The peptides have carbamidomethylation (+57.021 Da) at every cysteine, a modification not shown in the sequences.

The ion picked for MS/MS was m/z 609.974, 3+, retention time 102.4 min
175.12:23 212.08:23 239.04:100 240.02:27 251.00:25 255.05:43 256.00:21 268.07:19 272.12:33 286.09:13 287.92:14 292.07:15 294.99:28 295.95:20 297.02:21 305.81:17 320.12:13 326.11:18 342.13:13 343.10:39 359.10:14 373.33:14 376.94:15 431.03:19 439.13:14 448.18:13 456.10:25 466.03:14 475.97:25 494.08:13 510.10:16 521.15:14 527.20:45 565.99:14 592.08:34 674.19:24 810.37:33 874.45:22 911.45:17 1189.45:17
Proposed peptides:
- GDFGVVDYTSLM(+15.99)ALAPR - confident, 99%
Mods: oxidation on M12 | Monoisotopic mass: 1826.8873 Da | Intensity explained: 44% | Bond coverage: 11 of 16 | Source protein: Putative major head protein (ORF122, F1D1E5) | Position in protein: 5-21 | Peptide ends: one end was not made by the enzyme
Peak labels:
y(1)+	175.12
y(2)-NH3+	255.05
y(2)+	272.12
a(3)+	292.07
b(3)+	320.12
y(3)-NH3+	326.11
y(3)+	343.10
b(4)-H2O+	359.10
b(4)+	376.94
y(4)-NH3+	439.13
a(5)+	448.18
y(4)+	456.10
b(5)+	475.97
y(5)-NH3+	510.10
b(10)++	521.15
y(5)+	527.20
y(6)+	674.19
y(8)+	874.45

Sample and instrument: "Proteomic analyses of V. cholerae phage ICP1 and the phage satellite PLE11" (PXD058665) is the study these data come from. The study's record names Vibrio cholerae O1 biovar El Tor str. N16961 and Vibrio phage ICP1_2006_E. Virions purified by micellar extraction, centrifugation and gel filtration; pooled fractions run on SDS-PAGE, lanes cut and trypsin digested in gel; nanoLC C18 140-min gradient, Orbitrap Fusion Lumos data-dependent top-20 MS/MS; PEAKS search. Experimental condition: strain: ICP1_2006_Dha_E deltaCRISPR deltacas2-3; material: purified ICP1 virions; genotype: PLE-negative host; treatment: infection with ICP1_2006_Dha_E deltaCRISPR deltacas2-3 at MOI 2.5. Digestion was done with trypsin. Mass spectrometer Orbitrap Fusion Lumos, fragmentation HCD. The fragment scans are low resolution (about ±0.5 m/z).